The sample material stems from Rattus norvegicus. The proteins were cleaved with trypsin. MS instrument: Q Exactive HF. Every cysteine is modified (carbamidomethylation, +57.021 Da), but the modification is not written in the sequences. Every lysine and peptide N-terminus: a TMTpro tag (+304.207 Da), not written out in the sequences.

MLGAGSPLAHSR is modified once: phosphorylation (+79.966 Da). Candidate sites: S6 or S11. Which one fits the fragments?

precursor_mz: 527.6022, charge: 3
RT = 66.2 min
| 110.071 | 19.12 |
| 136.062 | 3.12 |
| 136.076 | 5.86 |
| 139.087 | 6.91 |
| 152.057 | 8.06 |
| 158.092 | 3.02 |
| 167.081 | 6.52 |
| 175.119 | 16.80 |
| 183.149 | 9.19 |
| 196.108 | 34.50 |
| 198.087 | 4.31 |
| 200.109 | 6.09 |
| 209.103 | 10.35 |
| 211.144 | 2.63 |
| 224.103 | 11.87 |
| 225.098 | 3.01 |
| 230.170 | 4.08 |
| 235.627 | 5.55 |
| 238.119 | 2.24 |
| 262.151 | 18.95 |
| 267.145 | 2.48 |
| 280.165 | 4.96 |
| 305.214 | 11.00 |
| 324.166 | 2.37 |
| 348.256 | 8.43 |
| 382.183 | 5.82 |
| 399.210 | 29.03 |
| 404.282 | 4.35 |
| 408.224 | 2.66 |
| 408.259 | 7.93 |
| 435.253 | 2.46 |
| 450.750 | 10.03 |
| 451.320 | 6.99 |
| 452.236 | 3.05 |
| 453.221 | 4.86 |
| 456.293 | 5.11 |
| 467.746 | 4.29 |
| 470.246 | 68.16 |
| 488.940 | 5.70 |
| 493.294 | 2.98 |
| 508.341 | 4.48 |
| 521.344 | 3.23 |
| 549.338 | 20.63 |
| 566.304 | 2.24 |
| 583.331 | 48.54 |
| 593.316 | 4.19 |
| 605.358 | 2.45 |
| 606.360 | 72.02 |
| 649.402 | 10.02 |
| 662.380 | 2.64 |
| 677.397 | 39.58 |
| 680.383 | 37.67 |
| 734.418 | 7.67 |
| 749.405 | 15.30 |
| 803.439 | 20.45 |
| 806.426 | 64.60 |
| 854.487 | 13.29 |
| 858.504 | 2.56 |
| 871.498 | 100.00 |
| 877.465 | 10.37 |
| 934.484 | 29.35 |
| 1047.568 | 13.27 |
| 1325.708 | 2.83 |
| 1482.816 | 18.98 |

y4 at 470.246, y5 at 583.331 and y6 at 680.383: consistent with S6, not with S11. The peptide is MLGAGS[Phospho]PLAHSR, with the modification on S6.

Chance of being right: 0.99
Peak identities:
mz,ion
110.07,immonium H
158.09,y1-NH3
175.12,y1
183.15,PL-CO internal
200.11,y3²⁺
209.10,AH internal
211.14,PL internal
225.10,HS internal
235.63,y4²⁺
262.15,y2
305.21,tag ion
382.18,y3-NH3
399.21,y3
408.26,a1
452.24,y4-H2O
453.22,y4-NH3
467.75,y10-H3PO4²⁺
470.25,y4
521.34,a2
549.34,b2
566.30,y5-NH3
583.33,y5
606.36,b3
649.40,a4
677.40,b4
680.38,y6
734.42,b5
749.41,y7-H3PO4
803.44,b6-H3PO4
806.43,y8-H3PO4
877.47,y9-H3PO4
934.48,y10-H3PO4
1047.57,y11-H3PO4